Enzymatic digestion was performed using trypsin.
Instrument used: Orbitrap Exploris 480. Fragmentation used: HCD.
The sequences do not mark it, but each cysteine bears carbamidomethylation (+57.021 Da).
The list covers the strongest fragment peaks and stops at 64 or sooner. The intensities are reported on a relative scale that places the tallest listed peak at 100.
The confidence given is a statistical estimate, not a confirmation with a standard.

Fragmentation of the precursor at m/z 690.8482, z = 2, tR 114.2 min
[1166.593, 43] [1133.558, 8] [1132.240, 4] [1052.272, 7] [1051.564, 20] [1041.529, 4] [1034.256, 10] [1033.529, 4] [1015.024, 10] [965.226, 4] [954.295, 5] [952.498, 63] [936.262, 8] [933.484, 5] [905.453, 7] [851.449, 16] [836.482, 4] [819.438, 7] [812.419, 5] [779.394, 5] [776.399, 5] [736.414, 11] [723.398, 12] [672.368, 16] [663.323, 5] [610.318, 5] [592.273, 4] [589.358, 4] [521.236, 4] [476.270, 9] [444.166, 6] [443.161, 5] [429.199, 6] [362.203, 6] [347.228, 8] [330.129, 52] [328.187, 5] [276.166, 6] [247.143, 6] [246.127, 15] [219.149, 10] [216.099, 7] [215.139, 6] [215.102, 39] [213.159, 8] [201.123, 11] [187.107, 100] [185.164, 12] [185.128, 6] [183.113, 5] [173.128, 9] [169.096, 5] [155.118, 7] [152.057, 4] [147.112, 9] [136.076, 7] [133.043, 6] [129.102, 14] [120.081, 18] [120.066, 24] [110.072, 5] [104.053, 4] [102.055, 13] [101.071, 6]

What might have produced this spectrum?
#1 DVDVTDFIESLK: 0.99

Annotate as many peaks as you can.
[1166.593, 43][y10] [1133.558, 8][?] [1132.240, 4][?] [1052.272, 7][?] [1051.564, 20][y9] [1041.529, 4][?] [1034.256, 10][?] [1033.529, 4][?] [1015.024, 10][?] [965.226, 4][?] [954.295, 5][?] [952.498, 63][y8] [936.262, 8][?] [933.484, 5][?] [905.453, 7][?] [851.449, 16][y7] [836.482, 4][?] [819.438, 7][?] [812.419, 5][?] [779.394, 5][?] [776.399, 5][?] [736.414, 11][?] [723.398, 12][?] [672.368, 16][?] [663.323, 5][?] [610.318, 5][?] [592.273, 4][?] [589.358, 4][y5] [521.236, 4][?] [476.270, 9][y4] [444.166, 6][?] [443.161, 5][?] [429.199, 6][b4] [362.203, 6][?] [347.228, 8][y3] [330.129, 52][b3] [328.187, 5][?] [276.166, 6][?] [247.143, 6][?] [246.127, 15][?] [219.149, 10][?] [216.099, 7][?] [215.139, 6][?] [215.102, 39][b2] [213.159, 8][?] [201.123, 11][internal VT] [187.107, 100][a2] [185.164, 12][?] [185.128, 6][?] [183.113, 5][internal VT-H2O] [173.128, 9][internal VT-CO] [169.096, 5][?] [155.118, 7][?] [152.057, 4][?] [147.112, 9][y1] [136.076, 7][?] [133.043, 6][?] [129.102, 14][y1-H2O] [120.081, 18][imm(F)] [120.066, 24][?] [110.072, 5][?] [104.053, 4][?] [102.055, 13][imm(E)] [101.071, 6][?]
Apparently also in the isolation window: RPMPQLISQIELAAMQDK (3+), giving y4 521.24 | y5 592.27 | b6 723.40 | y7 776.40 | b7 836.48